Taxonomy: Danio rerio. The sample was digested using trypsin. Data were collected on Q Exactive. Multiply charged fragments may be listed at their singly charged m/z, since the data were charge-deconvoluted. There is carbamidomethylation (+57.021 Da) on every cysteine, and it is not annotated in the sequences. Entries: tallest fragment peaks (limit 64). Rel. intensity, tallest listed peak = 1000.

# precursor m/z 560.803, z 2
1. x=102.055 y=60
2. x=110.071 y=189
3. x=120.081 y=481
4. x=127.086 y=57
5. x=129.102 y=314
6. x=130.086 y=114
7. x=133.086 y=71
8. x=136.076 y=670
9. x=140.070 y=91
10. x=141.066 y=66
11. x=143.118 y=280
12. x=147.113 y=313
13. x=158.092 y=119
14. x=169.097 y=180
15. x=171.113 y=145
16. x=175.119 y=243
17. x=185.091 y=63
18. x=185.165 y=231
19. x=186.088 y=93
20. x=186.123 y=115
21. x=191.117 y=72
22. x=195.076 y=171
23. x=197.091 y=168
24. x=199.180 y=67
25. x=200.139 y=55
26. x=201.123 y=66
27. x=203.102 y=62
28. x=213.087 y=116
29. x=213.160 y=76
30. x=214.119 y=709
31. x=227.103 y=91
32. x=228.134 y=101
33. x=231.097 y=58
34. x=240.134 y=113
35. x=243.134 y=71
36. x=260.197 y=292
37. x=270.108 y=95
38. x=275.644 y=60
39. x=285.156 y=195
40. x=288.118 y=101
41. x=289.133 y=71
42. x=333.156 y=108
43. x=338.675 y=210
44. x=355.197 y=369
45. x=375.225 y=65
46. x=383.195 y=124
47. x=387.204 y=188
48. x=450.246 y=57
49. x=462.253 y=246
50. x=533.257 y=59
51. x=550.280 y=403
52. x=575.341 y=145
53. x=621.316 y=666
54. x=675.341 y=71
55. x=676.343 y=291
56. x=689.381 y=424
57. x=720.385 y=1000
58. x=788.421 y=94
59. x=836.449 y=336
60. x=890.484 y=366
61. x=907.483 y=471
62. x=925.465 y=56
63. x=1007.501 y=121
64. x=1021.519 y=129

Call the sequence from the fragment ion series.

The precursor has m/z 560.803 and charge 2+, which gives a neutral mass of 1119.591 Da.

y series (read from the C-terminus; start 19.018, water plus a proton):
y1 147.113: +128.095 = K
y2 260.197: +113.084 = L/I
y3 375.225: +115.028 = D
y4 462.253: +87.028 = S
y5 575.341: +113.088 = L/I
y6 689.381: +114.040 = N
y7 836.449: +147.068 = F
y8 907.483: +71.034 = A
y9 1021.519: +114.036 = N
Difference between MH+ and the last y ion: 99.08 = V

b ions read from the N-terminal end; the starting point is a proton (1.007):
b2 214.119: +213.112 = perhaps G + R, or N + V (order unknown)
b3 285.156: +71.037 = A

Peptide match VNAFNLSDLK; calc. mass 1119.592 Da. The mass differences alone cannot distinguish L from I.

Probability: 0.99
Matched peaks:
120.081  Imm-F
129.102  y1-H2O
130.086  y1-NH3
147.113  y1
186.123  a2
197.091  b2-NH3
214.119  b2
260.197  y2
285.156  b3
333.156  NAF internal
375.225  y3
462.253  y4
575.341  y5
689.381  y6
836.449  y7
907.483  y8
1021.519  y9